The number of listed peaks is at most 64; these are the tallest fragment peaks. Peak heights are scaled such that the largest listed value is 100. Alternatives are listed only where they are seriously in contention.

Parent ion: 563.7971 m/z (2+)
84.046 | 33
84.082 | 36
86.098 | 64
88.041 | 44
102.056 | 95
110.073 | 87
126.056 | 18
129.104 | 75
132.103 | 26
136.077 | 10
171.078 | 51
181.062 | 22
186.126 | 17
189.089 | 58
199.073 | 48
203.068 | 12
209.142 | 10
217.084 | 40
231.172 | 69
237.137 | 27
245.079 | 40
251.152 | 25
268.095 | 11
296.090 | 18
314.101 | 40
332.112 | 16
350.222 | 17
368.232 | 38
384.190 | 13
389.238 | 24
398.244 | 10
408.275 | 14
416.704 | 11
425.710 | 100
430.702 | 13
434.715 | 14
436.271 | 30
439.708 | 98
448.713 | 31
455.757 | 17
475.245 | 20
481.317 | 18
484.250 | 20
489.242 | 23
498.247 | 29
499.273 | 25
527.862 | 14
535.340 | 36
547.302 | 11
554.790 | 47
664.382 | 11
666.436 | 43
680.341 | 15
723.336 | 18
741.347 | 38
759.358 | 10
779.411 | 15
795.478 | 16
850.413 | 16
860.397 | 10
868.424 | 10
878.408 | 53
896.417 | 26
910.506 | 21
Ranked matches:
1. ESDEGKLHVL, probability 99%
Calculated monoisotopic mass: 1125.5666 Da
Error: +11.6 ppm
Explained intensity: 72%
Cleavages seen: 8 of 9
Source protein: Nuclear cap-binding protein subunit 1 (NCBP1, Q09161)
Stretches of unproven order: G5-K6
Assignments: b8-H2O++ = 439.708; a1 = 102.056; imm. H = 110.073; y2 = 231.172; imm. L/I = 86.098; a2 = 189.089; b8-H2O = 878.408; b2-H2O = 199.073; parent-H2O++ = 554.790; imm. D = 88.041; y6 = 666.436; b2 = 217.084; b3-H2O = 314.101; internal-DE = 245.079; y3 = 368.232; b7-H2O = 741.347; imm. K-NH3 = 84.082; imm. E-H2O = 84.046; b8++ = 448.713; internal-GKLH = 436.271; b9++ = 498.247; internal-HV = 237.137; y1 = 132.103; b8 = 896.417; y9++ = 499.273; internal-LH = 251.152; y7-H2O++ = 389.238; b9-H2O++ = 489.242; y8 = 910.506; y4 = 481.317; internal-GK = 186.126; y3-H2O = 350.222; y8++ = 455.757; y7 = 795.478; b3 = 332.112; internal-SD = 203.068; y7++ = 398.244; b7 = 759.358; internal-HV-CO = 209.142; a8 = 868.424

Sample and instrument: In terms of species, the sample is from Homo sapiens. Recorded for this sample: strain: HAP1; material: cultured cells; extract: HLA class I immunopeptides (W6/32 immunoprecipitation). The analysis was done without digesting the sample with a protease. Spectra were recorded on Q Exactive HF using HCD fragmentation.